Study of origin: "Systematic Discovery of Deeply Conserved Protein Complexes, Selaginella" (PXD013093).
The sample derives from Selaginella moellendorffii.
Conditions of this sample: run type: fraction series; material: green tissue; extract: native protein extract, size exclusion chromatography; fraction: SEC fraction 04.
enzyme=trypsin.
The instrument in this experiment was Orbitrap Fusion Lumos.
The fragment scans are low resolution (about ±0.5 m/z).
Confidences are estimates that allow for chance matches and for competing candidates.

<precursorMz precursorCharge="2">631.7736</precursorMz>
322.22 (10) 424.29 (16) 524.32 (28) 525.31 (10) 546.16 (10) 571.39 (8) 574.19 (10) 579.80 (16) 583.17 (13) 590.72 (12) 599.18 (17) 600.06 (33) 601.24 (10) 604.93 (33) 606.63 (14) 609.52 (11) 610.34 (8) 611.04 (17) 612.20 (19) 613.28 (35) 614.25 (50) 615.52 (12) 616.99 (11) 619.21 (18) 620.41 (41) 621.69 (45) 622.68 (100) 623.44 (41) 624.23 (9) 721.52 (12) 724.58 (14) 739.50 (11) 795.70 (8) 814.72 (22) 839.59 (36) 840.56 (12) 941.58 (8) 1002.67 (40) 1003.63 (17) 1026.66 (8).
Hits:
* M(+15.99)LYDTVSDM(+15.99)R (99%)
Chemical formula: C51H83N13O20S2; From protein: 3-beta hydroxysteroid dehydrogenase/isomerase domain-containing protein (SELMODRAFT_227661, D8R4V2)
Matched peaks: 322.22 is y2 | 424.29 is b3 | 524.32 is y4 | 525.31 is y4 M+1 | 622.68 is precursor-H2O^2 | 721.52 is b6-H2O | 724.58 is y6 | 739.50 is b6 | 839.59 is y7 | 840.56 is y7 M+1 | 941.58 is b8 | 1002.67 is y8 | 1003.63 is y8 M+1